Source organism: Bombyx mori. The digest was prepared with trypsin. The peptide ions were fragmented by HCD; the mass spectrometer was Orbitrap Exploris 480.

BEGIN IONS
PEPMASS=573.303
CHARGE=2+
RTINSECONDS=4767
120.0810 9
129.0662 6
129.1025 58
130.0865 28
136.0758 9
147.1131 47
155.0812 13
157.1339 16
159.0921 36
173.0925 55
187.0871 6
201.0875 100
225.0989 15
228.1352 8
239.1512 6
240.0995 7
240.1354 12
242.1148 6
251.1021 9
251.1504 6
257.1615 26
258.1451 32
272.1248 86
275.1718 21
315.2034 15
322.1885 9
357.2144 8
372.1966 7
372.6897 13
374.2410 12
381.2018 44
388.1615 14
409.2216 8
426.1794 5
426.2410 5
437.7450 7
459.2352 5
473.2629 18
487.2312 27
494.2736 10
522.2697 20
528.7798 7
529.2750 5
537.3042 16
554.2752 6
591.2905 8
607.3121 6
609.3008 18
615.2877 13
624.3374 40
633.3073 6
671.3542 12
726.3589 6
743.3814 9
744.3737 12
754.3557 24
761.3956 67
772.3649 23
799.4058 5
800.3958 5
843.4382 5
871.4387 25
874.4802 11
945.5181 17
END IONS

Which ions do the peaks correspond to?
147.11 = y1, 275.17 = y2, 374.24 = y3, 537.30 = y4, 624.34 = y5, 761.40 = y6, 381.20 = y6++, 874.48 = y7, 437.75 = y7++, 945.52 = y8, 473.26 = y8++, 201.09 = b2, 272.12 = b3, 522.27 = b5, 609.30 = b6, 772.36 = b7, 871.44 = b8, 129.10 = y1-H2O, 130.09 = y1-NH3, 257.16 = y2-H2O, 258.15 = y2-NH3, 357.21 = y3-NH3, 607.31 = y5-NH3, 743.38 = y6-H2O, 744.37 = y6-NH3, 372.20 = y6-H2O++, 372.69 = y6-NH3++, 528.78 = y9-H2O++, 529.28 = y9-NH3++, 591.29 = b6-H2O, 754.36 = b7-H2O, 173.09 = a2, 494.27 = a5, 843.44 = a8, 225.10 = internal-HS, 228.14 = internal-VQ, 251.10 = internal-SY, 251.15 = internal-IH, 322.19 = internal-AIH, 388.16 = internal-HSY, 409.22 = internal-AIHS, 487.23 = internal-HSYV, 136.08 = imm(Y)

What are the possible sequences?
{"AEAIHSYVQK": "almost certain, 99%"}

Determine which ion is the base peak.
It is b2 at m/z 201.0875: the first 2 residues (AE), charge 1+.